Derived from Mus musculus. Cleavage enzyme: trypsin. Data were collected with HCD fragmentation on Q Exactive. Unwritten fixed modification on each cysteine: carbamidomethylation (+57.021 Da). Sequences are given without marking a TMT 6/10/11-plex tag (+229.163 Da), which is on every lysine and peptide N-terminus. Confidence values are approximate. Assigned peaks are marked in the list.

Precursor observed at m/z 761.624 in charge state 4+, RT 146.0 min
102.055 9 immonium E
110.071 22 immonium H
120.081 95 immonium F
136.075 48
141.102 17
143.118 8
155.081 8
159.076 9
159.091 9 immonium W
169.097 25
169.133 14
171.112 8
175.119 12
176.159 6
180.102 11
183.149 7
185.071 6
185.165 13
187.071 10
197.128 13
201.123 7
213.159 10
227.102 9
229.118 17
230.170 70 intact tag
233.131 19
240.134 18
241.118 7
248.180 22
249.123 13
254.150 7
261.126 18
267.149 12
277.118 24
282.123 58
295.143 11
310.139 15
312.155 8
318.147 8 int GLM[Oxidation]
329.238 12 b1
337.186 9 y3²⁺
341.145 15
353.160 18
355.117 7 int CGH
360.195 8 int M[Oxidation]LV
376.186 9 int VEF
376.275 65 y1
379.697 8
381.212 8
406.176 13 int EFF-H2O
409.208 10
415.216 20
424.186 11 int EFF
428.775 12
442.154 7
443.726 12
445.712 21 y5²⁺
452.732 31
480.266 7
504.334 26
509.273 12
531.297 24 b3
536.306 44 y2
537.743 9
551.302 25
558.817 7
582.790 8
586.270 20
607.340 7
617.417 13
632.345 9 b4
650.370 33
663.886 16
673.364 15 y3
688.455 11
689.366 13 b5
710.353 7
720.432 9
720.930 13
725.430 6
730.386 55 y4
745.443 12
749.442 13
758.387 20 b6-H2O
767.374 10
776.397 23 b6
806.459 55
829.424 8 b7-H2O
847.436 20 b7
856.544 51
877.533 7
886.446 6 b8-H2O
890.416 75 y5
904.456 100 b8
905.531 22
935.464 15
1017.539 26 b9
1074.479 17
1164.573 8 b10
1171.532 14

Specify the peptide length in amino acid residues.
It has 23 residues.

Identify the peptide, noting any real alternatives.
VSDTGSAGLM[Oxidation]LVEFFAPWCGHCK
Est. probability: 99%
Apparently also in the isolation window: SYAVVGVPPDVMGIGPAYAIPAALQK/4 at m/z 761.43, with b2 480.266, y2 504.334, b3 551.302, y3 617.417, b4 650.370, y4 688.455, b5 749.442, b6 806.459, y6 856.544, b7 905.531